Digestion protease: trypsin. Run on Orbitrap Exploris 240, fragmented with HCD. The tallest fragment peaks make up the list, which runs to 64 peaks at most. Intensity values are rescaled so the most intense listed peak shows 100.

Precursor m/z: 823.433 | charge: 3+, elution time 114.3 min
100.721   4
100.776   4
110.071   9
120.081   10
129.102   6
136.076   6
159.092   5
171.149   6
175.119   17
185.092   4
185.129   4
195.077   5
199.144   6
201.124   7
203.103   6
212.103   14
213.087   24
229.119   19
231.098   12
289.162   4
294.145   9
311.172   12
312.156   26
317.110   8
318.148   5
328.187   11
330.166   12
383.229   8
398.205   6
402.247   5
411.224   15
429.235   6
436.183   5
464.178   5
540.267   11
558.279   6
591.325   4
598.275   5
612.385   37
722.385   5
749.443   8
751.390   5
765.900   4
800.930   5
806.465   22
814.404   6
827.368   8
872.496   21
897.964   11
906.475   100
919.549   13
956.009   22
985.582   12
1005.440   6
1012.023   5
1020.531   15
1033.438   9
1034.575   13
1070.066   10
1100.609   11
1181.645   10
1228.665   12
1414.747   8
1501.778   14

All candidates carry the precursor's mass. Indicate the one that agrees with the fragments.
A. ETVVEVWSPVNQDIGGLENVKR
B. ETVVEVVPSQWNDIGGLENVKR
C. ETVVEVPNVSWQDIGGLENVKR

ETVVEVPNVSWQDIGGLENVKR (C). Matched ions (b and y): 13 for A, 12 for B and 17 for C.

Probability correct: 99%
Matched peaks:
  906.475 y(16)²⁺
  312.156 b(3)-H2O
  213.087 b(2)-H2O
  956.009 y(17)²⁺
  872.496 y(8)
  229.119 internal VE
  175.119 y(1)
  411.224 b(4)-H2O
  1020.531 y(18)²⁺
  1501.778 y(13)
  212.103 internal PN
  330.166 b(3)
  311.172 internal VPN
  1228.665 y(11)
  985.582 y(9)
  231.098 b(2)
  540.267 b(5)-H2O
  1100.609 y(10)
  897.964 y(16)-NH3²⁺
  328.187 internal VVE
  1070.066 y(19)²⁺
  1414.747 y(12)
  201.124 internal TV
  429.235 b(4)
  558.279 b(5)
  203.103 a(2)
  171.149 internal VV-CO
  398.205 internal PNVS
  199.144 internal VV
  1012.023 y(18)-NH3²⁺
  159.092 immonium W
  751.390 y(13)²⁺
  800.930 y(14)²⁺